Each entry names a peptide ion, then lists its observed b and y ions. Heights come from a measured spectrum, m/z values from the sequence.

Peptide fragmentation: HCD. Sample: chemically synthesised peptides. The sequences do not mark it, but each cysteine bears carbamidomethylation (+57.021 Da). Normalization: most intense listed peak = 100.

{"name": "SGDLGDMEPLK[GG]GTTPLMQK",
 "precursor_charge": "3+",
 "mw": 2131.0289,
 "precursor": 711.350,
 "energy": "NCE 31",
 "mz": [145.061,147.113,260.088,275.171,308.678,359.202,373.172,406.212,430.193,559.305,616.349,664.374,676.261,717.396,728.895,805.303,818.444,851.929,875.466,880.440,936.982,1015.440,1117.603,1327.740],
 "y": [21.0,12.0,100.0,10.0,4.0,4.0,5.0,14.0,6.0,17.0,56.0,78.0,5.0,17.0,4.0,10.0,10.0,4.0,77.0,26.0,7.0,6.0,12.0,20.0],
 "ann": ["b2","y1","b3","y2","y5^2","y6^2","b4","y3","b5","y9^2","y5","y11^2","b7","y6","y12^2","b8","y7","y14^2","y8","y15^2","y16^2","b10","y9","y11"]}

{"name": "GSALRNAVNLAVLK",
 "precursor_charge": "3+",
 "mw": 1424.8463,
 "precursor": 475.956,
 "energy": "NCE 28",
 "mz": [145.061,147.113,216.098,260.197,272.197,329.218,335.685,359.265,430.302,442.241,485.283,498.783,543.386,549.343,599.326,605.885,641.404,657.429,670.363,756.498,769.432,883.474],
 "y": [11.0,10.0,1.0,16.0,1.0,2.0,18.0,12.0,27.0,3.0,5.0,1.0,15.0,12.0,8.0,33.0,72.0,100.0,55.0,9.0,13.0,8.0],
 "ann": ["b2","y1","b3","y2","y5^2","y6^2","b7^2","y3","y4","b9^2","b5","b10^2","y5","y10^2","b6","y11^2","y12^2","y6","b7","y7","b8","b9"]}

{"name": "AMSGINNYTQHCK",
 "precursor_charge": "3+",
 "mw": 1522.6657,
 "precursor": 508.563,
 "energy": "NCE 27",
 "mz": [147.113,203.085,290.117,307.143,444.202,532.733,572.261,589.275,609.272,617.785,661.301,673.309,688.308,726.822,836.372,950.415,1064.458],
 "y": [1.0,13.0,2.0,8.0,8.0,15.0,3.0,7.0,2.0,15.0,100.0,13.0,1.0,8.0,7.0,6.0,9.0],
 "ann": ["y1","b2","b3","y2","y3","y8^2","y4","y9^2","b11^2","y10^2","y11^2","y5","b7","y12^2","y6","y7","y8"]}

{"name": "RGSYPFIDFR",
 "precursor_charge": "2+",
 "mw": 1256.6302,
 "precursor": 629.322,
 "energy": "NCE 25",
 "mz": [175.119,322.187,464.225,821.430,936.457,1083.526,1101.536],
 "y": [3.0,100.0,1.0,1.0,97.0,2.0,2.0],
 "ann": ["y1","y2","b4","b7","b8","b9","y9"]}

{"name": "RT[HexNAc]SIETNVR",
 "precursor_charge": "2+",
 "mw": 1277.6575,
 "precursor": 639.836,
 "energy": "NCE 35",
 "mz": [175.119,274.187,388.230,461.235,489.278,618.321,661.352,731.405,790.394,818.437,891.442,1005.485,1104.553,1122.564],
 "y": [100.0,9.0,4.0,2.0,55.0,24.0,5.0,9.0,26.0,20.0,6.0,24.0,14.0,37.0],
 "ann": ["y1","y2","y3","b2","y4","y5","b4","y6","b5","y7","b6","b7","b8","y8"]}

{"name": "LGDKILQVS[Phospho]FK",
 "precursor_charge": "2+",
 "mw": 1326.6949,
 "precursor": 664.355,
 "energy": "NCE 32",
 "mz": [147.113,171.113,286.140,294.181,384.734,414.235,461.180,527.319,560.248,640.403,688.307,768.461,801.391,867.530,914.475,1042.570],
 "y": [41.0,13.0,27.0,32.0,3.0,69.0,18.0,100.0,4.0,54.0,3.0,37.0,29.0,19.0,20.0,4.0],
 "ann": ["y1","b2","b3","y2","b7^2","b4","y3","b5","y4","b6","y5","b7","y6","b8","y7","y8"]}

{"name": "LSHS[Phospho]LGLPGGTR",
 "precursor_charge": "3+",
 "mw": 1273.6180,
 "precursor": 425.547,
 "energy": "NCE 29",
 "mz": [175.119,201.123,244.135,333.188,390.210,487.262,657.368,675.286],
 "y": [5.0,3.0,100.0,10.0,76.0,93.0,2.0,4.0],
 "ann": ["y1","b2","y5^2","y3","y4","y5","y7","b6"]}